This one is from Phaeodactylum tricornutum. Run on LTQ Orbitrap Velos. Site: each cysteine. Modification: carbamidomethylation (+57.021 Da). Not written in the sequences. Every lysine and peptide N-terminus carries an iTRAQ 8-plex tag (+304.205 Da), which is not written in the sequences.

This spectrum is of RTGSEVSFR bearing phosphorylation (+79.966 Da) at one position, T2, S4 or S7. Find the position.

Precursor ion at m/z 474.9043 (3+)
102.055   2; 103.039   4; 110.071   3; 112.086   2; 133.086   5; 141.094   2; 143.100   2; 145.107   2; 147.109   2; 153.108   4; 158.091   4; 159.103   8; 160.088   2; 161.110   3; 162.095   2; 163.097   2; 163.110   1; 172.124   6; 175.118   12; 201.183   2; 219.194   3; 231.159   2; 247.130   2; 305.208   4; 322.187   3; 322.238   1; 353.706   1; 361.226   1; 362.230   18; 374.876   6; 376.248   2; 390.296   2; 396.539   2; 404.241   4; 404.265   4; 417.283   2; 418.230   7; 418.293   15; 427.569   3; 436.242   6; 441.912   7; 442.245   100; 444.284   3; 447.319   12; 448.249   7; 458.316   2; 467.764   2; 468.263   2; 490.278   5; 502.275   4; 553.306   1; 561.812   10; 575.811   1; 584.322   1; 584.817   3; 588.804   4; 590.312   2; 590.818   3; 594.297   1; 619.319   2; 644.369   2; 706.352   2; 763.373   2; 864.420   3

Modified at S7: RTGSEVS(ph)FR. Looking at b4^2 at 353.706, b5^2 at 418.230 and b6^2 at 467.764, the match is with S7, not with S4. Compatible with b4^2 at 353.706, b5^2 at 418.230 and b6^2 at 467.764: S7. Not compatible: T2.

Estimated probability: 0.99
Fragment matches:
175.118	y1
322.187	y2
231.159	b1^2
353.706	b4^2
418.230	b5^2
467.764	b6^2
158.091	y1-NH3
490.278	y4-H3PO4
619.319	y5-H3PO4
706.352	y6-H3PO4
763.373	y7-H3PO4
864.420	y8-H3PO4
502.275	b7-H3PO4^2
575.811	b8-H3PO4^2
442.245	prec-H3PO4^3
102.055	imm(E)
112.086	imm(R-NH3)
305.208	intact tag
468.263	b6^2 13C